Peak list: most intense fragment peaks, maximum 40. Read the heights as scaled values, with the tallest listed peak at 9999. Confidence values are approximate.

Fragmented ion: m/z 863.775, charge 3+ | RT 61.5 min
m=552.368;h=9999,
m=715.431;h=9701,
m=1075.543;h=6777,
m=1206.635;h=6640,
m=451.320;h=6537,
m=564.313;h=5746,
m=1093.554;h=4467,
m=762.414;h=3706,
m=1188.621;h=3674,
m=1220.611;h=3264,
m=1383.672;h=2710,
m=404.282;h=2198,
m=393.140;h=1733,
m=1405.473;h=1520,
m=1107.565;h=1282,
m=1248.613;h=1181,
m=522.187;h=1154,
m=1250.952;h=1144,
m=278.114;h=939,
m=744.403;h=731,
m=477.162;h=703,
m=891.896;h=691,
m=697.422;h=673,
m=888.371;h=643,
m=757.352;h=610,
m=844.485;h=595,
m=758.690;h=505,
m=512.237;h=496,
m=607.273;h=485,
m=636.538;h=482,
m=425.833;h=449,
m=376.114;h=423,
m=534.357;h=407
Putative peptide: (tmtpro)-VC(cam)PTTETIYNDEFYTK(tmtpro), probability 0.99
Modified residues: a TMTpro tag on the N-terminus, carbamidomethylation on C2 and a TMTpro tag on K16 | Formula: C104[13C]14H179N21[15N]4O37S | Monoisotopic mass: 2588.2966 Da | Backbone bonds with an ion: 9 of 15 | Protein's organism: Homo sapiens
What each peak is: 278.11 = int. YN, 393.14 = int. YND, 404.28 = b1, 451.32 = y1, 534.36 = y2-H2O, 552.37 = y2, 564.31 = b2, 697.42 = y3-H2O, 715.43 = y3, 744.40 = b4-H2O, 762.41 = b4, 844.49 = y4-H2O, 1075.54 = b7-H2O, 1093.55 = b7, 1188.62 = b8-H2O, 1206.64 = b8, 1220.61 = y7, 1383.67 = y8

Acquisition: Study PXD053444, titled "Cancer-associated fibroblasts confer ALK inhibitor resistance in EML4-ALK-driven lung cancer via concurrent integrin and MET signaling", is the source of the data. The sample material stems from Homo sapiens. Experimental condition: run type: fraction series; extract: whole proteome (no phospho-enrichment); tmt channels: vehicle (DMSO) or ALK inhibitor (AL1), monoculture or coculture with fibroblasts, 4 replicates each; fraction: 12. enzyme=trypsin. Measured on Q Exactive.